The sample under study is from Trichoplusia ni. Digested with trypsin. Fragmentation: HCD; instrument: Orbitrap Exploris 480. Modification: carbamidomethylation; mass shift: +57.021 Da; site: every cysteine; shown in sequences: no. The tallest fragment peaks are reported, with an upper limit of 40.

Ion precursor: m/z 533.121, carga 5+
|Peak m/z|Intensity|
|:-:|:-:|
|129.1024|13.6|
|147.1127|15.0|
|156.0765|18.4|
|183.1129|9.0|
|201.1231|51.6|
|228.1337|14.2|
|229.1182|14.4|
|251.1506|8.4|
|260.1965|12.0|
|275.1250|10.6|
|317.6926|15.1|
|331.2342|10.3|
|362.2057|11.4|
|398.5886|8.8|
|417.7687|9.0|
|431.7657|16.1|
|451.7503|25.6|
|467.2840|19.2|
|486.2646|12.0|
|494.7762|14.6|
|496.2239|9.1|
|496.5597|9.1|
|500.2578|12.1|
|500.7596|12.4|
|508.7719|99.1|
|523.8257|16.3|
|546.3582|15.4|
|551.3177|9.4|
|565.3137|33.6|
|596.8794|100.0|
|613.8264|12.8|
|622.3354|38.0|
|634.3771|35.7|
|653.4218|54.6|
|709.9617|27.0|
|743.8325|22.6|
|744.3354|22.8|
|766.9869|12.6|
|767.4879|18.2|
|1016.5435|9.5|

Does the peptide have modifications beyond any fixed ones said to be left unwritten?
Nope.

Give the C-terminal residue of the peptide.
Lysine, K.

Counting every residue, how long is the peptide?
The peptide has 24 residues.

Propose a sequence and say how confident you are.
LHRVQPNGNINLLTGIRIAHLALK
Conf.: 99%

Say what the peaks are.
129.10	y(1)-H2O
147.11	y(1)
228.13	int VQ
251.15	b(2)
260.20	y(2)
317.69	b(5)++
331.23	y(3)
451.75	b(8)++
500.26	b(9)-NH3++
500.76	b(9)-NH3++ 13C
508.77	b(9)++
546.36	y(10)++
565.31	b(10)++
596.88	y(11)++
613.83	b(11)-NH3++
622.34	b(11)++
634.38	b(5)
653.42	y(12)++
709.96	y(13)++
766.99	y(14)++
767.49	y(14)++ 13C
1016.54	b(9)

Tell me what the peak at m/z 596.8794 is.
m/z 596.8794 = y(11)++; the last 11 residues (TGIRIAHLALK), charge 2+.

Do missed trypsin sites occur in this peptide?
2, after R3 and R17.

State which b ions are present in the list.
b2, b5, b8, b9, b10 and b11.

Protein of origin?
26S proteasome non-ATPase regulatory subunit 4 (LOC113492132, A0A7E5VAF2), residues 74 to 97.